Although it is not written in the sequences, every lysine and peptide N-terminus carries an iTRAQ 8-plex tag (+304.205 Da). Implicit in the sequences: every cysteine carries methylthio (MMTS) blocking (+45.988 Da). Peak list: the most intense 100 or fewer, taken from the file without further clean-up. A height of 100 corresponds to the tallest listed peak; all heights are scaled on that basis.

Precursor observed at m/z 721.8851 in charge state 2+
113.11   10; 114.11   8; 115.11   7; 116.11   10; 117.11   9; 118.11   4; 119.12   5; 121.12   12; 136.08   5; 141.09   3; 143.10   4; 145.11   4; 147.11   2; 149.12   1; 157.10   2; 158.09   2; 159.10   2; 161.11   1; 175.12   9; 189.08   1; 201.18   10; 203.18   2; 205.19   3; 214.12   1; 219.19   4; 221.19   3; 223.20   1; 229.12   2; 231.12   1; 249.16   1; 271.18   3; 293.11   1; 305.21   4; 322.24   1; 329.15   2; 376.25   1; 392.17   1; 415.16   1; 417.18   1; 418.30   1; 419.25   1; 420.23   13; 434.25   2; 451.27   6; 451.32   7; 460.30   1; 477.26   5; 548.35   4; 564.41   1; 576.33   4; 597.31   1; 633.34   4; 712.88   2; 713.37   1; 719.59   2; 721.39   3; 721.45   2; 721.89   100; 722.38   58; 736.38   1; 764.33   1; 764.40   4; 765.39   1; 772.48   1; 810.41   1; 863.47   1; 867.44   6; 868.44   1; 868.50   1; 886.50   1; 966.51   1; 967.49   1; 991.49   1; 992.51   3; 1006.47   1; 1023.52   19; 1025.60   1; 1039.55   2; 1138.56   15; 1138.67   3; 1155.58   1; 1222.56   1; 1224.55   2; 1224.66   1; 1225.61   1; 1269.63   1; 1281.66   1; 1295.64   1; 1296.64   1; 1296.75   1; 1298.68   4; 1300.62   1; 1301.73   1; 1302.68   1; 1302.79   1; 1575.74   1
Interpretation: DGVGMVEYLR (0.99)
Precursor mass error: +1.0 ppm
Bond coverage: 9 of 9
Protein: Serine/arginine-rich splicing factor 9 (SRSF9, Q13242)
Residues: 145-154
Peak assignments: reporter ion 113.11, reporter ion 114.11, reporter ion 115.11, reporter ion 116.11, reporter ion 117.11, reporter ion 118.11, reporter ion 119.12, reporter ion 121.12, imm(Y) 136.08, internal GV 157.10, y1-17 158.09, y1 175.12, internal GVG 214.12, internal VE 229.12, y2-17 271.18, internal EY 293.11, whole tag 305.21, b1 420.23, y3-17 434.25, y3 451.27, b2 477.26, b3 576.33, b4 633.34, precursor-18^2+ 712.88, precursor-17^2+ 713.37, precursor^2+ 721.89, b5 764.40, y6 810.41, b6 863.47, y7 867.44, y7 M+1 868.44, y8 966.51, b7 992.51, y9 1023.52, b8 1155.58

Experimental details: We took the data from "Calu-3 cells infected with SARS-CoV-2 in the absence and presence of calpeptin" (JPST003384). In terms of species, the sample is from Homo sapiens. Sample details: strain: Calu-3; material: cells. Digested with trypsin. Instrument = TripleTOF 5600.